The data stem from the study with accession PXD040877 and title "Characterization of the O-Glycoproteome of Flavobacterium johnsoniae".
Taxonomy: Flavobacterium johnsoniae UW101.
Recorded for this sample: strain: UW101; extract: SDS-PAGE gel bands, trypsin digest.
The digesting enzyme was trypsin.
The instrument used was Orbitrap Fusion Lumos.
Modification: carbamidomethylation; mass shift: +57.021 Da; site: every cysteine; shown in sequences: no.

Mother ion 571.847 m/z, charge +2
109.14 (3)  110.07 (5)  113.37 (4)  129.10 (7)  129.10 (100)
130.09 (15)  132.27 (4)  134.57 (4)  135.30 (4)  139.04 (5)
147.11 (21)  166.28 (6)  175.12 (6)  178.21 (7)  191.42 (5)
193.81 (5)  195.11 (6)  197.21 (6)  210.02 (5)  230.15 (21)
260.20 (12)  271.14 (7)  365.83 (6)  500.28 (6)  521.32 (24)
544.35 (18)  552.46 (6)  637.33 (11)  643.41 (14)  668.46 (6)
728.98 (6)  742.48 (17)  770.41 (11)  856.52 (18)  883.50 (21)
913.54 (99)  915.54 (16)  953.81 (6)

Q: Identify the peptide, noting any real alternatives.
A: TKGNVVGNIIK - 0.99

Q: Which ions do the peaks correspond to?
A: y1-H2O (129.10), y1-NH3 (130.09), y1 (147.11), b2 (230.15), y2 (260.20), int. GNV (271.14), b5 (500.28), y10++ (521.32), y5 (544.35), y6 (643.41), y7 (742.48), b8 (770.41), y8 (856.52), b9 (883.50), y9 (913.54)

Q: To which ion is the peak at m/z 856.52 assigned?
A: The ion observed at m/z 856.52 is y8. It represents the last 8 residues (NVVGNIIK), charge 1+.